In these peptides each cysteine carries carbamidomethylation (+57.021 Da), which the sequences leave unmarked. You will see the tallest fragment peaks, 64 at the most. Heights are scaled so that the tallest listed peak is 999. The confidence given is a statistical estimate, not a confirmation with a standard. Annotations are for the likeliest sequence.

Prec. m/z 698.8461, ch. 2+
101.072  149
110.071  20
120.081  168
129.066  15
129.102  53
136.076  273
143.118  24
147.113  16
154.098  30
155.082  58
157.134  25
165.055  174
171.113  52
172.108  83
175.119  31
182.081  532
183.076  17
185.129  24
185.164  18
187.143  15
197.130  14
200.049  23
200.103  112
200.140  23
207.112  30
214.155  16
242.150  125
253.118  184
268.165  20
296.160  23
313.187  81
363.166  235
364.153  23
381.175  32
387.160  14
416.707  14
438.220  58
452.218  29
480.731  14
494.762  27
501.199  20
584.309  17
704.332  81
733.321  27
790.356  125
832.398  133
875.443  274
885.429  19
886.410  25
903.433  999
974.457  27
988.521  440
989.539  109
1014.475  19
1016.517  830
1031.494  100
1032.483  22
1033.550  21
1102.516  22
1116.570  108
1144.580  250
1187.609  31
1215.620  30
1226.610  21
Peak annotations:
101.072,imm(Q)
120.081,imm(F)
136.076,imm(Y)
143.118,a2
157.134,AI-CO internal
171.113,b2
172.108,QA-CO internal
182.081,y1
185.129,AI internal
200.103,QA internal
214.155,IQ-CO internal
242.150,IQ internal
253.118,y2
313.187,QAI internal
363.166,y3-H2O
364.153,y3-NH3
381.175,y3
387.160,DRD internal
416.707,b7 2+
452.218,b8 2+
704.332,b6
832.398,b7
875.443,a8
885.429,b8-H2O
886.410,b8-NH3
903.433,b8
988.521,a9
1016.517,b9
1144.580,b10
1215.620,b11
Suggested sequence: LGFDRDQAIQAY (prob. 99%)
Modified residues: none; Chemical formula: C62H93N17O20; Monoisotopic mass: 1395.6783 Da; Mass error: -0.5 ppm; Share of listed intensity explained: 80%; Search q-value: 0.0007; Stretches of unproven order: L1-G2, F3-D6

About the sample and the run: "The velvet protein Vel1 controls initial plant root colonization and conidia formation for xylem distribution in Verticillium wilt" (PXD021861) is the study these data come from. Sample organism: Verticillium dahliae JR2. Experimental condition: strain: JR2; material: mycelium; medium: potato dextrose medium; time: 72 h growth; extract: GFP-Trap affinity pull-down. Proteolytic enzyme: trypsin. Mass spectrometer used: Q Exactive HF. Peaks come from MaxQuant's processed lists, in which most multiply charged fragments are given as 1+.